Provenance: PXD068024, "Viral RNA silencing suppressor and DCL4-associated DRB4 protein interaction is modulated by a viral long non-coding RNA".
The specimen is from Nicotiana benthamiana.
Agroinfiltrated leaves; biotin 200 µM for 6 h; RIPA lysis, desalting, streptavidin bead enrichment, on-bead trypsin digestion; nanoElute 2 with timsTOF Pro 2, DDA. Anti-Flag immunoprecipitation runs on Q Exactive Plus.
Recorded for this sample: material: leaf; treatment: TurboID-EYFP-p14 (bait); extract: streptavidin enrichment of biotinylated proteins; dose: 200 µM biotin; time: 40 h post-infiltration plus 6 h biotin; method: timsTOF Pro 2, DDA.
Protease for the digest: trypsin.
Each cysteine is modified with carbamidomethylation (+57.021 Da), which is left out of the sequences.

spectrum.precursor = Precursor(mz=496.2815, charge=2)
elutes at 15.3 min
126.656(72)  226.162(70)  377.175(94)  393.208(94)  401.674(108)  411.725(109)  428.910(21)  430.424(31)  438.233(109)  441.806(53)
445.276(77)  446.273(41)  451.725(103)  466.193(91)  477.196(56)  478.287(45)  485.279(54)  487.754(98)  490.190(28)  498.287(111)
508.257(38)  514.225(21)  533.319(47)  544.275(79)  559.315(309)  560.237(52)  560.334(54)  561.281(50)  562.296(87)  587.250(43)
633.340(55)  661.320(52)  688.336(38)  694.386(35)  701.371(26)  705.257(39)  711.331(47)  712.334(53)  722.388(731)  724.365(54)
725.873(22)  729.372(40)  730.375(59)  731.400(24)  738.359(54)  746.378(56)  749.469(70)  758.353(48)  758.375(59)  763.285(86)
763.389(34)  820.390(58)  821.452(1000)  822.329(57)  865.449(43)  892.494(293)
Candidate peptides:
1) VAVYNLANK [99%]
Elemental formula: C45H74N12O13
Calculated monoisotopic mass: 990.5498 Da
Error: -1.4 ppm
Matched intensity: 47%
Ions assigned:
  445.28 y4
  559.32 y5
  722.39 y6
  821.45 y7
  892.49 y8
  731.40 b7
  438.23 y8-NH3(2+)